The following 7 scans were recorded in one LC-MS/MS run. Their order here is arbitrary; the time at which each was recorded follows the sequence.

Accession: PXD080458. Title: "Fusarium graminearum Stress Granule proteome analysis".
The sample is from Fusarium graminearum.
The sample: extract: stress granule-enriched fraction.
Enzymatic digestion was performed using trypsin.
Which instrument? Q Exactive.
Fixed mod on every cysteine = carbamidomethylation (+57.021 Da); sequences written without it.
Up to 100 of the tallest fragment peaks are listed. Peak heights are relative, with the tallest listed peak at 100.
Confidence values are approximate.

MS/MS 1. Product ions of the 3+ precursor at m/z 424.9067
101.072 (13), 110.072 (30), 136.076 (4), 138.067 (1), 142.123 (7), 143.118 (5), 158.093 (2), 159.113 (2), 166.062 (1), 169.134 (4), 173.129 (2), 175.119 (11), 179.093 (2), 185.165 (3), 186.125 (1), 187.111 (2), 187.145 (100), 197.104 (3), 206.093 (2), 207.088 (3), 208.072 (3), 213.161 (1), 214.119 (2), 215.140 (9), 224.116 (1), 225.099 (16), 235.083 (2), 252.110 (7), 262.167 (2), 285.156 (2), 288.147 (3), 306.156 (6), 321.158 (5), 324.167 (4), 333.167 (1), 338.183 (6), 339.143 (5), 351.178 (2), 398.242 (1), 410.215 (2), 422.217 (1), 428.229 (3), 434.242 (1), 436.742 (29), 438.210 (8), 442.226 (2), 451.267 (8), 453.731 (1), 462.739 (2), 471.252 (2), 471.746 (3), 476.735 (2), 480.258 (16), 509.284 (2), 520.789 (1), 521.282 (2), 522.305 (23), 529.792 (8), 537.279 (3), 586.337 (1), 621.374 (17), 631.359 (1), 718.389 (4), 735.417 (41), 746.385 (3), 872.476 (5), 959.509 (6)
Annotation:
175.119: y1
338.183: y2
451.267: y3
522.305: y4
621.374: y5
735.417: y6
872.476: y7
436.742: y7 2+
959.509: y8
480.258: y8 2+
529.792: y9 2+
586.337: y10 2+
215.140: b2
158.093: y1-NH3
321.158: y2-NH3
434.242: y3-NH3
718.389: y6-NH3
428.229: y7-NH3 2+
471.252: y8-H2O 2+
471.746: y8-NH3 2+
520.789: y9-H2O 2+
521.282: y9-NH3 2+
187.145: a2
185.165: int. IV-CO
186.125: int. NV-CO
197.104: int. SH-CO
207.088: int. SH-H2O
213.161: int. IV
214.119: int. NV
224.116: int. HN-CO
225.099: int. SH
252.110: int. HN
285.156: int. NVA
306.156: int. VSH-H2O
324.167: int. VSH
339.143: int. SHN
351.178: int. HNV
398.242: int. NVAI
422.217: int. HNVA
438.210: int. VSHN
110.072: imm H
136.076: imm Y
Interpretation: TIVSHNVAIYR - confident
tR = 28.0 min

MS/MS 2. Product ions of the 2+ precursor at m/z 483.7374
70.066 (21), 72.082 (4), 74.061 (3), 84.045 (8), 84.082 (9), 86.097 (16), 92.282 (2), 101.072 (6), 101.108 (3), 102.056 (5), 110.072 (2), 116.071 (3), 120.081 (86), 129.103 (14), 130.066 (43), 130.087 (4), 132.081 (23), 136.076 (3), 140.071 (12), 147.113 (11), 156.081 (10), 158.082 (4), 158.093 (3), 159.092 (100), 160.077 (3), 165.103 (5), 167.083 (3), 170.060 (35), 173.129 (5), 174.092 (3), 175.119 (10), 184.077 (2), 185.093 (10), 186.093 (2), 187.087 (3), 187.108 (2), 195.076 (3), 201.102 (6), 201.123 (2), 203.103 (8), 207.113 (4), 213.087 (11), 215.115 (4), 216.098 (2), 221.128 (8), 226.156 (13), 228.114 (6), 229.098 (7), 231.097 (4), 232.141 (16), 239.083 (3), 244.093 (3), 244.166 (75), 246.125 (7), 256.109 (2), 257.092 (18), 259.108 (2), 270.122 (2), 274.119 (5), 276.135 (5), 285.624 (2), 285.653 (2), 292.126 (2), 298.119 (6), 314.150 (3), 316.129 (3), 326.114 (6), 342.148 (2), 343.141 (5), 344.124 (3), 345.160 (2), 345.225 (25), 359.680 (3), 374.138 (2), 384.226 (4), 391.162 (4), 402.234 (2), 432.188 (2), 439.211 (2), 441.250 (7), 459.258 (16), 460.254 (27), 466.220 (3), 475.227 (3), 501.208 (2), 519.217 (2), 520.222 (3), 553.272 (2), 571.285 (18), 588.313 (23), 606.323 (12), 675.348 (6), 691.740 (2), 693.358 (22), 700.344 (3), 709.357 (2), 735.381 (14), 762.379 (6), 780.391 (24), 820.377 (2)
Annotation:
147.113: y1
244.166: y2
402.234: y4
459.258: y5
606.323: y6
693.358: y7
780.391: y8
274.119: b2
129.103: y1-H2O
130.087: y1-NH3
226.156: y2-H2O
384.226: y4-H2O
441.250: y5-H2O
221.128: y5-H2O 2+
588.313: y6-H2O
675.348: y7-H2O
762.379: y8-H2O
256.109: b2-H2O
343.141: b3-H2O
246.125: a2
475.227: parent-NH3 2+
216.098: int. GGT
70.066: imm P
74.061: imm T
84.082: imm K-NH3
101.108: imm K
120.081: imm F
159.092: imm W
Interpretation: WSSFGGTPK - confident
tR = 29.1 min

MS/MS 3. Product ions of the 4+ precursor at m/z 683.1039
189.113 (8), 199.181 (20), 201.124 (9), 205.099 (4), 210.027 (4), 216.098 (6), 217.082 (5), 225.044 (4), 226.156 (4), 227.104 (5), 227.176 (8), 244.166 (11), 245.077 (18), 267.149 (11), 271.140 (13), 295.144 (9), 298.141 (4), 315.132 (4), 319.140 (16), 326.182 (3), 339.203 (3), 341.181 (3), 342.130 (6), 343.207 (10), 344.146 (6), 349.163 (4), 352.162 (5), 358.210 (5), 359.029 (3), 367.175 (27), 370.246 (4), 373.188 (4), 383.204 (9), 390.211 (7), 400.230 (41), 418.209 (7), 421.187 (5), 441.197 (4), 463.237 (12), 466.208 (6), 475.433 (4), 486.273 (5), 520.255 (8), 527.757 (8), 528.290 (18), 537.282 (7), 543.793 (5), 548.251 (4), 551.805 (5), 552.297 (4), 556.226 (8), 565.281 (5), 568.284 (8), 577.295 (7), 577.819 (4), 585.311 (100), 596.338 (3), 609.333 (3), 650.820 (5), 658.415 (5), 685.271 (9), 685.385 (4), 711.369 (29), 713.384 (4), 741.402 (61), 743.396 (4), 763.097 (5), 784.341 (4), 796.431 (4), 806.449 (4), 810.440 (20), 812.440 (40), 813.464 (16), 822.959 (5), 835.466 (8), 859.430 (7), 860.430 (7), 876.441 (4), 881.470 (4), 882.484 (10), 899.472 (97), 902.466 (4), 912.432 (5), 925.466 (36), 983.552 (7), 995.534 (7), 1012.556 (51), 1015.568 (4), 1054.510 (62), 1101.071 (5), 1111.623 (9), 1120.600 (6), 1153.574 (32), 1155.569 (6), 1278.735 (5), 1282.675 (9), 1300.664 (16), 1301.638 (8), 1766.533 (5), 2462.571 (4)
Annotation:
343.207: y3
400.230: y4
528.290: y5
585.311: y6
741.402: y8
812.440: y9
899.472: y10
1012.556: y11
1111.623: y12
370.246: b4
596.338: b6
711.369: b7
810.440: b8
925.466: b9
463.237: b9 2+
1054.510: b10
527.757: b10 2+
1153.574: b11
577.295: b11 2+
859.430: b16 2+
326.182: y3-NH3
383.204: y4-NH3
568.284: y6-NH3
881.470: y10-H2O
995.534: y11-NH3
201.124: int. LS
205.099: int. FG
216.098: int. SAG
217.082: int. ED-CO
226.156: int. KP
227.104: int. PE
245.077: int. ED
267.149: int. FF-CO
271.140: int. GNV
295.144: int. FF
319.140: int. FGN
342.130: int. PED
344.146: int. EDV
418.209: int. FGNV
441.197: int. PEDV
466.208: int. FFGN
556.226: int. PEDVD
685.271: int. PEDVDE
Interpretation: AGIKPEDVDEVFFGNVLSAGVGQGPAR - confident
tR = 61.4 min

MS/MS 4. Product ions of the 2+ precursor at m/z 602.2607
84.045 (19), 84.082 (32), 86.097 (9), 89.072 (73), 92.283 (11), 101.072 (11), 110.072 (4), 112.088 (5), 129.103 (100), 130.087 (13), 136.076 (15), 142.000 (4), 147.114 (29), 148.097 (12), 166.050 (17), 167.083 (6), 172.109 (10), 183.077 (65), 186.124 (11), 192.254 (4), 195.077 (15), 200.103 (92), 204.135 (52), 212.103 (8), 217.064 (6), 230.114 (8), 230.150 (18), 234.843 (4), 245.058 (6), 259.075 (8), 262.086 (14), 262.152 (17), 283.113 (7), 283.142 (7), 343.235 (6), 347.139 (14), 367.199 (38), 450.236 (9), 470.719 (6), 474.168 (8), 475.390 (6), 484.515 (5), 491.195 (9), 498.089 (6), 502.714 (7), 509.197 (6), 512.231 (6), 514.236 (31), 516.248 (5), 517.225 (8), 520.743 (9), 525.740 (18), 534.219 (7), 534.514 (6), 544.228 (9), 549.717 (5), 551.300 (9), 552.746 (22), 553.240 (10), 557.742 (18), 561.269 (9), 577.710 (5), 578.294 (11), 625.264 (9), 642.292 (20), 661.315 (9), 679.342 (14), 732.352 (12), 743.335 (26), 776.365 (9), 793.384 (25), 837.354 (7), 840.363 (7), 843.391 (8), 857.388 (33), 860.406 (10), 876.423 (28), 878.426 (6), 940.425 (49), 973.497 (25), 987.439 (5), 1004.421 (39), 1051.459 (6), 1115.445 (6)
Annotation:
147.114: y1
204.135: y2
367.199: y3
514.236: y4
642.292: y5
743.335: y6
857.388: y7
1004.421: y8
502.714: y8 2+
200.103: b2
347.139: b3
129.103: y1-H2O
130.087: y1-NH3
186.124: y2-H2O
450.236: y4-CH4SO
578.294: y5-CH4SO
625.264: y5-NH3
679.342: y6-CH4SO
793.384: y7-CH4SO
840.363: y7-NH3
940.425: y8-CH4SO
1115.445: y9-NH3
557.742: y9-H2O 2+
183.077: b2-NH3
283.142: b3-CH4SO
172.109: a2
491.195: int. QM[Oxidation]NT
84.045: imm Q-NH3
84.082: imm K-NH3
101.072: imm Q
136.076: imm Y
Interpretation: AQM[Oxidation]NTQM[Oxidation]YGK - confident
tR = 10.3 min

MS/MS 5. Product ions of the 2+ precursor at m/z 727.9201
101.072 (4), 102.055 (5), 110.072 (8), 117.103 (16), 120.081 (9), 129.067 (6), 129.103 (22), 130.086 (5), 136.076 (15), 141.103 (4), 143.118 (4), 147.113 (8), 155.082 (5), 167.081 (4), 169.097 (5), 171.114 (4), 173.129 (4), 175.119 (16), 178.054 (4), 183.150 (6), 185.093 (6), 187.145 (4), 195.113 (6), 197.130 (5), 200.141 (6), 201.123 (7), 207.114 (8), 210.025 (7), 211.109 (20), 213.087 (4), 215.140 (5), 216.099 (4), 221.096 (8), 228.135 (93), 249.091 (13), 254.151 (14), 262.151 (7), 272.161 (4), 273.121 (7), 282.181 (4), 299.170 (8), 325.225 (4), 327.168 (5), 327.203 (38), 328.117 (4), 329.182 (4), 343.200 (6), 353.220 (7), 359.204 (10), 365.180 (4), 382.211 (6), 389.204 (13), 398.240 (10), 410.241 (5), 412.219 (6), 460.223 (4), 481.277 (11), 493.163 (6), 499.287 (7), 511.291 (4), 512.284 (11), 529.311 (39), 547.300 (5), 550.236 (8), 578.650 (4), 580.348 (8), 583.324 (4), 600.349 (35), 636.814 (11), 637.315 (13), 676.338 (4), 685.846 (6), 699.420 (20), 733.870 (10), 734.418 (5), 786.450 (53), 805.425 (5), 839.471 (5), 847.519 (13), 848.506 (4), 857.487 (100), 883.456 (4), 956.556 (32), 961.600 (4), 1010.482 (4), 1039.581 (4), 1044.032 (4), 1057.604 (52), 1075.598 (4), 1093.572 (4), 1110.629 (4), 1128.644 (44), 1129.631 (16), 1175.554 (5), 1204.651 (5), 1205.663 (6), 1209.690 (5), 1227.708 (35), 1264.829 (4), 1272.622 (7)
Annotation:
175.119: y1
262.151: y2
529.311: y5
600.349: y6
699.420: y7
786.450: y8
857.487: y9
956.556: y10
1057.604: y11
1128.644: y12
1227.708: y13
228.135: b2
327.203: b3
398.240: b4
499.287: b5
512.284: y5-NH3
583.324: y6-NH3
839.471: y9-H2O
1110.629: y12-H2O
1209.690: y13-H2O
211.109: b2-NH3
481.277: b5-H2O
580.348: b6-H2O
200.141: a2
141.103: int. AP-CO
143.118: int. VA-CO
155.082: int. PG
169.097: int. AP
171.114: int. VA
173.129: int. TV-CO
201.123: int. TV
254.151: int. VAT-H2O
272.161: int. VAT
299.170: int. QVA
329.182: int. ASVA
343.200: int. ATVA
101.072: imm Q
Interpretation: VQVATVASVAPGISR - confident
tR = 39.1 min

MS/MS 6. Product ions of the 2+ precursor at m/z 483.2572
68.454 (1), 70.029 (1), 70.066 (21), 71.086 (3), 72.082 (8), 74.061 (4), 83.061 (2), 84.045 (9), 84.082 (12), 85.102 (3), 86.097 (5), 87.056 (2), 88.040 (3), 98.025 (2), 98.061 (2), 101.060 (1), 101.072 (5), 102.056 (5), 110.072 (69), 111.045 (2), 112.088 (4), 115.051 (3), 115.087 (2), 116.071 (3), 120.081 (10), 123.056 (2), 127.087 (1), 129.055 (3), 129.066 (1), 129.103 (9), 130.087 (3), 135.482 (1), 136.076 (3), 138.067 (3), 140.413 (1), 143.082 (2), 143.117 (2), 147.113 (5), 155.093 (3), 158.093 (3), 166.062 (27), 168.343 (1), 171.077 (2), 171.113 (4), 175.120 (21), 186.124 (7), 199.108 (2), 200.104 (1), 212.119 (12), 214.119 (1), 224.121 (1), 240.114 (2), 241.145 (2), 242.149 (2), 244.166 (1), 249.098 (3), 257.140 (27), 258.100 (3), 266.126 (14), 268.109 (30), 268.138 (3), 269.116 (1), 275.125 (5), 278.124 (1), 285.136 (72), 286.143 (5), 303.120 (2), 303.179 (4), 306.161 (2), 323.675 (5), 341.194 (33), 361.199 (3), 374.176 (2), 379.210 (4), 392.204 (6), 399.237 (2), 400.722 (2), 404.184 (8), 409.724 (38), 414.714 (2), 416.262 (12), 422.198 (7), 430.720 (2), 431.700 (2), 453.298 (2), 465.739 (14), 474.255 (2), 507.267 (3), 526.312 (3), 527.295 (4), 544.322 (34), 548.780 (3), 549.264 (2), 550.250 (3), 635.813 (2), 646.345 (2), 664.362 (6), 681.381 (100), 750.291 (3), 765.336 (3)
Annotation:
175.120: y1
303.179: y2
416.262: y3
544.322: y4
681.381: y5
341.194: y5 2+
409.724: y6 2+
285.136: b2
422.198: b3
550.250: b4
158.093: y1-NH3
399.237: y3-NH3
526.312: y4-H2O
527.295: y4-NH3
404.184: b3-H2O
257.140: a2
474.255: parent-H2O 2+
242.149: int. QI
266.126: int. HQ
275.125: int. HH
379.210: int. HQI
507.267: int. HQIQ
84.045: imm Q-NH3
86.097: imm L/I
101.072: imm Q
110.072: imm H
112.088: imm R-NH3
120.081: imm F
Interpretation: FHHQIQR - confident
tR = 9.7 min

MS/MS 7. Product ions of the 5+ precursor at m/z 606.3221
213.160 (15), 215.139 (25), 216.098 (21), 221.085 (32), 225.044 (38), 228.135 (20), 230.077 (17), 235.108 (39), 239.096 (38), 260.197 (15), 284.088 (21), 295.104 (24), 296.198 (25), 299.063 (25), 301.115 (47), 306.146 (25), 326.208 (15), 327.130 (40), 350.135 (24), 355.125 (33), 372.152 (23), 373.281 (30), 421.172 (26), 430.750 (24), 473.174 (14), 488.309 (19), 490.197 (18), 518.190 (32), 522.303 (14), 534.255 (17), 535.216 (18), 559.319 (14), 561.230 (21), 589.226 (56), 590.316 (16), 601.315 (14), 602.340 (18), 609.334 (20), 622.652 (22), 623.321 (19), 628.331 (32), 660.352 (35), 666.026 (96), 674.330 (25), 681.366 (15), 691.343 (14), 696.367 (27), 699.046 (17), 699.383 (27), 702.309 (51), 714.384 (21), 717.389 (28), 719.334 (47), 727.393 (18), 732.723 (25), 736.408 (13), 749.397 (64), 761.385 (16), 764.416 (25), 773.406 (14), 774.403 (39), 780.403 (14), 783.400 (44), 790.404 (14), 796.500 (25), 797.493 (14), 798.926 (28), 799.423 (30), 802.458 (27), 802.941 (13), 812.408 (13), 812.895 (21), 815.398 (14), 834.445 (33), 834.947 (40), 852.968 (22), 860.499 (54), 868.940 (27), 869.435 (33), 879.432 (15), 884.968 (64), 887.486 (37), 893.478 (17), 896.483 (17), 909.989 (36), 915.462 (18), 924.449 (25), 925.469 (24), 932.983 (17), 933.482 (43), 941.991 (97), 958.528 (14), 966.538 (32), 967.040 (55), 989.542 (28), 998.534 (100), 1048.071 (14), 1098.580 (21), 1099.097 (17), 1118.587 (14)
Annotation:
260.197: y2
373.281: y3
488.309: y4
860.499: y7
430.750: y7 2+
989.542: y8
559.319: y9 2+
749.397: y12 2+
798.926: y13 2+
884.968: y15 2+
590.316: y15 3+
941.991: y16 2+
628.331: y16 3+
998.534: y17 2+
666.026: y17 3+
1048.071: y18 2+
699.046: y18 3+
732.723: y19 3+
301.115: b3
372.152: b4
535.216: b5
719.334: b7
834.445: b16 2+
796.500: y7-CH4SO
717.389: y12-CH4SO 2+
852.968: y15-CH4SO 2+
909.989: y16-CH4SO 2+
932.983: y16-H2O 2+
966.538: y17-CH4SO 2+
284.088: b3-NH3
355.125: b4-NH3
518.190: b5-NH3
589.226: b6-NH3
702.309: b7-NH3
815.398: b8-NH3
915.462: b9-H2O
691.343: a7
213.160: int. VL
215.139: int. LT
216.098: int. NT
228.135: int. LN
230.077: int. ND
235.108: int. AY
306.146: int. AYA
350.135: int. DAY
421.172: int. DAYA
714.384: int. PM[Oxidation]KDII
699.383: y18 3+ M+1
799.423: y13 2+ M+1
834.947: b16 2+ M+1
967.040: y17-CH4SO 2+ M+1
Interpretation: ANDAYALLTVLNTAVHQDKEPM[Oxidation]KDIIK - confident
tR = 58.4 min